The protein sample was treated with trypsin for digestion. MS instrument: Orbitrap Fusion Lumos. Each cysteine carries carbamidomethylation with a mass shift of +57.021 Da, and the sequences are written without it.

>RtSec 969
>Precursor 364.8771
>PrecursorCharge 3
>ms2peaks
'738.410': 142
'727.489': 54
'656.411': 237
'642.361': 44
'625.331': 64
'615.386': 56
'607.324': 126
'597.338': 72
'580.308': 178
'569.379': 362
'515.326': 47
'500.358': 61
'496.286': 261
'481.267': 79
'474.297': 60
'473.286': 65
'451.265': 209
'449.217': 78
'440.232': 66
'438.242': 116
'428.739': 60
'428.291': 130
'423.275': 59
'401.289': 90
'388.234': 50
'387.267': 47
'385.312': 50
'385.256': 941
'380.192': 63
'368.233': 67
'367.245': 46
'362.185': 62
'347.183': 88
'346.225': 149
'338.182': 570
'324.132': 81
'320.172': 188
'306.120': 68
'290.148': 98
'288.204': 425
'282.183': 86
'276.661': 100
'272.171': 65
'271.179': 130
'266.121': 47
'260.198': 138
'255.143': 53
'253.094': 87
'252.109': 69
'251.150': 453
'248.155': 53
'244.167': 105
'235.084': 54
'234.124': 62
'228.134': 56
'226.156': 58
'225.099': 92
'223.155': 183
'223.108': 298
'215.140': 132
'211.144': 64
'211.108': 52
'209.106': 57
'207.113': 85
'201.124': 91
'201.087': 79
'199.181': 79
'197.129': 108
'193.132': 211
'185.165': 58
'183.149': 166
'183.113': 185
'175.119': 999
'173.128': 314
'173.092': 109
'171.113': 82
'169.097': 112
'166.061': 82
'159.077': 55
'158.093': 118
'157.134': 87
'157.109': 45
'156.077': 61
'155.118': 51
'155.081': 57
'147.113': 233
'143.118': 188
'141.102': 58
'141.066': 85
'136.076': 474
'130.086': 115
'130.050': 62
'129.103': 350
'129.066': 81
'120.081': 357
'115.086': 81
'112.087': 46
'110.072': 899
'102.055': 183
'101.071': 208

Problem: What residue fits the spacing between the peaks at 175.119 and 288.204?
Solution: Gap of 113.085 observed, consistent with residue mass 113.084 for leucine or isoleucine (L/I).

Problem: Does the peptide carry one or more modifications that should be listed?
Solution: Nope.

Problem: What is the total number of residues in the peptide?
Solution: 9 amino acid residues.

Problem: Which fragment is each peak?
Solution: 175.119 (y1); 385.256 (y3); 110.072 (immonium H); 338.182 (b3); 251.150 (int LH); 288.204 (y2); 173.128 (a2); 496.286 (y4-NH3); 193.132 (y3²⁺); 451.265 (b4); 101.071 (immonium Q); 320.172 (b3-H2O); 183.113 (b2-H2O); 102.055 (immonium E); 223.155 (int LH-CO); 580.308 (b5); 183.149 (int PI-CO); 738.410 (y6-NH3); 271.179 (y2-NH3); 158.093 (y1-NH3); 438.242 (y7-NH3²⁺); 201.124 (b2); 368.233 (y3-NH3); 211.144 (int PI); 625.331 (y5-NH3); 380.192 (int HLE); 362.185 (int HLE-H2O); 423.275 (a4); 367.245 (y3-H2O); 112.087 (immonium R-NH3); 157.109 (y1-H2O); 642.361 (y5)

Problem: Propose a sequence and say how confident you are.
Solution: SLHLEQPIR
Assignment confidence: secure

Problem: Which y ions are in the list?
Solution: y1, y2, y3 and y5.

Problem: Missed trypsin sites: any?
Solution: Missed sites: 0.

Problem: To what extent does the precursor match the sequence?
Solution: A theoretical m/z of 364.8769 puts the error at +0.7 ppm.

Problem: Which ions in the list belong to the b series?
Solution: b2, b3, b4 and b5.